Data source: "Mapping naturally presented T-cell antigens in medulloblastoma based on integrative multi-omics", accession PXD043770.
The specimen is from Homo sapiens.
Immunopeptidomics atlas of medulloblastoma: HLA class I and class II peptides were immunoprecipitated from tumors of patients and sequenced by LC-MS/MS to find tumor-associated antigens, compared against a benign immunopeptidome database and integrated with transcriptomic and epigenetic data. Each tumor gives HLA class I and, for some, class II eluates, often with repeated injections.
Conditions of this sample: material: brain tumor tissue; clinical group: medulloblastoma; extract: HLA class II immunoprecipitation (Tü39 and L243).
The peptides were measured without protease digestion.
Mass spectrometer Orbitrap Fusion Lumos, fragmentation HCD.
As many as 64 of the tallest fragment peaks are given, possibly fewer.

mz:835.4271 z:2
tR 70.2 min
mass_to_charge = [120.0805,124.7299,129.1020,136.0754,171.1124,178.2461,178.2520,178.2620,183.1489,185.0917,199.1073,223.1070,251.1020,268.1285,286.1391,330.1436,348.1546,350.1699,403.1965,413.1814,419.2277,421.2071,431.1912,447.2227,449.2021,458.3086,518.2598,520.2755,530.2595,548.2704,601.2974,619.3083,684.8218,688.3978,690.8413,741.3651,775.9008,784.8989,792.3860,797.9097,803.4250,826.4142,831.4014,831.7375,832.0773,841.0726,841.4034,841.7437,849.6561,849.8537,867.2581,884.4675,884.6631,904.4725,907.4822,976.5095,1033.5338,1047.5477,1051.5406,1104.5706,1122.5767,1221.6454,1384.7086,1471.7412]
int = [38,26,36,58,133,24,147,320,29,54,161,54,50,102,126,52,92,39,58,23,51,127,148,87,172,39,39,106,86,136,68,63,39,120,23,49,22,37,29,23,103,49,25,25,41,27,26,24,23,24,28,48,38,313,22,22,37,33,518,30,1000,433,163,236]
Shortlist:
- TPSYVAFTDTERLIG: secure
Modified residues: none
Intensity explained: 82%
Bond coverage: 13 of 14
Order not shown by the fragments: T10-E11
Matched peaks: 458.31 [y4], 688.40 [y6], 803.43 [y7], 904.47 [y8], 1051.54 [y9], 1122.58 [y10], 1221.65 [y11], 1384.71 [y12], 1471.74 [y13], 784.90 [y14^2+], 199.11 [b2], 286.14 [b3], 449.20 [b4], 548.27 [b5], 619.31 [b6], 684.82 [b12^2+], 741.37 [b13^2+], 797.91 [b14^2+], 1033.53 [y9-H2O], 1104.57 [y10-H2O], 775.90 [y14-H2O^2+], 268.13 [b3-H2O], 431.19 [b4-H2O], 530.26 [b5-H2O], 601.30 [b6-H2O], 171.11 [a2], 421.21 [a4], 520.28 [a5], 826.41 [precursor-H2O^2+], 185.09 [int PS], 223.11 [int SY-CO], 251.10 [int SY], 330.14 [int PSY-H2O], 348.15 [int PSY], 350.17 [int SYV], 419.23 [int VAFT], 447.22 [int PSYV], 518.26 [int PSYVA], 120.08 [F immonium], 136.08 [Y immonium]